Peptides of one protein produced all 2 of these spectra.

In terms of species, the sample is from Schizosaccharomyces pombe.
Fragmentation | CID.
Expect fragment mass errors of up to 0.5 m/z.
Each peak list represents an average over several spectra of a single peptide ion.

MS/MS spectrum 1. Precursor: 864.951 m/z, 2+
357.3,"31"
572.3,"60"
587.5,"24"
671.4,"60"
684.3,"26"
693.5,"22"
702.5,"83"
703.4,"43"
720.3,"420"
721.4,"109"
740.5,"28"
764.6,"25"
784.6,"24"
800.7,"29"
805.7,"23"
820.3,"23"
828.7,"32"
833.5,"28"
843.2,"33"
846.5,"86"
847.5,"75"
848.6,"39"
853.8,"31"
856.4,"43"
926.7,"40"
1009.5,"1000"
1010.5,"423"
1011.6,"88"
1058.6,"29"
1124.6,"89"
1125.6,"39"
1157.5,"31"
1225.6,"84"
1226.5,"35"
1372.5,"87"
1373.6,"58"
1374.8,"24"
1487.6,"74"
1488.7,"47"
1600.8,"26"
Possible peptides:
- KLDFTDPQIVYYAR (0.99)
What each peak is: 357.3 is b3; 572.3 is y4; 671.4 is y5; 702.5 is b6-H2O; 720.3 is b6; 721.4 is b6 isotope; 784.6 is y6; 1009.5 is y8; 1010.5 is y8 isotope; 1058.6 is b9; 1124.6 is y9; 1125.6 is y9 isotope; 1157.5 is b10; 1225.6 is y10; 1226.5 is y10 isotope; 1372.5 is y11; 1373.6 is y11 isotope; 1487.6 is y12; 1488.7 is y12 isotope; 1600.8 is y13

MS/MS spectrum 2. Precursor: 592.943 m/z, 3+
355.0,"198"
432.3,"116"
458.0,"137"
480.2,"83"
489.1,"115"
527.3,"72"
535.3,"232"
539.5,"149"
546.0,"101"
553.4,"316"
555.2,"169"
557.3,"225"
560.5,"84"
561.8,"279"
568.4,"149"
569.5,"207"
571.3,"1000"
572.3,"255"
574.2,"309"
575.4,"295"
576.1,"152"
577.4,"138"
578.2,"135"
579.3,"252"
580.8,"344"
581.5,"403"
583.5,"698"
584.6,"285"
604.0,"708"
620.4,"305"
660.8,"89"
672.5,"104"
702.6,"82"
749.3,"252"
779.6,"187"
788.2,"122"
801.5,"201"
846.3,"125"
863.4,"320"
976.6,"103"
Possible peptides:
- SDGPTITELNENETEK (0.99)
What each peak is: 432.3 is y7²⁺; 489.1 is y8²⁺ or y4-NH3; 553.4 is y9²⁺; 571.3 is b6; 572.3 is b6 isotope; 579.3 is b11²⁺; 604.0 is y10²⁺; 620.4 is y5; 660.8 is y11²⁺; 672.5 is b7; 749.3 is y6; 788.2 is y14²⁺; 801.5 is b8; 846.3 is y7-NH3; 863.4 is y7; 976.6 is y8

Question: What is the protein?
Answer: Uncharacterized protein C589.06c (SPAC589.06c, Q9HDZ8).

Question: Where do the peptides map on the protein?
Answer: KLDFTDPQIVYYAR (20-33), SDGPTITELNENETEK (185-200).

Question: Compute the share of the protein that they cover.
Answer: 30 of its 202 residues (15%).